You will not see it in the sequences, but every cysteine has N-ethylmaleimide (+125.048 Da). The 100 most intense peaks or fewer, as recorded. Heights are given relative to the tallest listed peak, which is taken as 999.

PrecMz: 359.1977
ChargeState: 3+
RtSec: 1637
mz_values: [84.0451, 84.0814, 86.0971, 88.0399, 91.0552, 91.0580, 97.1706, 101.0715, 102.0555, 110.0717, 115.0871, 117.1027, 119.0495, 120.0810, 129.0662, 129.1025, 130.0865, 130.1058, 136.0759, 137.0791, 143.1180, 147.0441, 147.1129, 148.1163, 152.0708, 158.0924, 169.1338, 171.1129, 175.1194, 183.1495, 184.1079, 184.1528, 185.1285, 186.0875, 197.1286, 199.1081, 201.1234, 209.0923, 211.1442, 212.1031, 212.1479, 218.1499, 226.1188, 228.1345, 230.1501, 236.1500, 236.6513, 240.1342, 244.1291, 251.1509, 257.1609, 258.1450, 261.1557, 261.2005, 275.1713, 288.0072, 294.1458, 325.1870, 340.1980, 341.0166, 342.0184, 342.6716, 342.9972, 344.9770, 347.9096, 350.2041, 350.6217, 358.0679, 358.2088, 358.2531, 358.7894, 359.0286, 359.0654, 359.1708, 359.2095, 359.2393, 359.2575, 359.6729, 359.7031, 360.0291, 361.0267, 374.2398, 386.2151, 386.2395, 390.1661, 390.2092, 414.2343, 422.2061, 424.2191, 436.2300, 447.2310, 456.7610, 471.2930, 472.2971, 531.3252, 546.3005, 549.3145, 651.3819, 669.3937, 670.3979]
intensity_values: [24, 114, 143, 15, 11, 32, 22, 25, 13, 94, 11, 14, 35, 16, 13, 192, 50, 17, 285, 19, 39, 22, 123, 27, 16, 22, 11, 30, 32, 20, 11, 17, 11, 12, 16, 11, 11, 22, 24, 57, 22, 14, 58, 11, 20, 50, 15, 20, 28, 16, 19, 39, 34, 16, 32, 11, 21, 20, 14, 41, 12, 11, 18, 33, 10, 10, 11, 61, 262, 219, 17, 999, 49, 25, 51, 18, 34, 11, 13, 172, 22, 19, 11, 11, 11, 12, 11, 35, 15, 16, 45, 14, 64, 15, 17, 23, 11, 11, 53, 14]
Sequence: YDKPTPVQK
Est. probability: 99%
Lower-ranked matches: none in contention
Modified residues: none; Calculated monoisotopic mass: 1074.5710 Da; Error: +0.3 ppm; Backbone bonds with an ion: 6 of 8; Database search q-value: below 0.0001; Residues whose order the peaks leave open: D2-K3, P4-T5
Assigned peaks: 147.11 y1, 275.17 y2, 374.24 y3, 471.29 y4, 236.15 y4++, 669.39 y6, 456.76 y8++, 129.10 y1-H2O, 130.09 y1-NH3, 257.16 y2-H2O, 258.15 y2-NH3, 651.38 y6-H2O, 390.17 b3-NH3, 294.15 b5-H2O++, 342.67 b6-H2O++, 325.19 int. PVQ, 84.05 immonium Q-NH3, 84.08 immonium K-NH3, 88.04 immonium D, 101.07 immonium Q, 136.08 immonium Y, 130.11 y1-H2O isotope, 137.08 immonium Y isotope, 148.12 y1 isotope, 236.65 y4++ isotope, 472.30 y4 isotope, 670.40 y6 isotope

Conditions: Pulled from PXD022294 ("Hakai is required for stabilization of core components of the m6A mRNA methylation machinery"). Source organism: Drosophila melanogaster. Conditions of this sample: strain: S2R+; material: cells; genotype: control knockdown (lacZ dsRNA). Proteolytic enzyme: trypsin. Measured on Q Exactive Plus (HCD).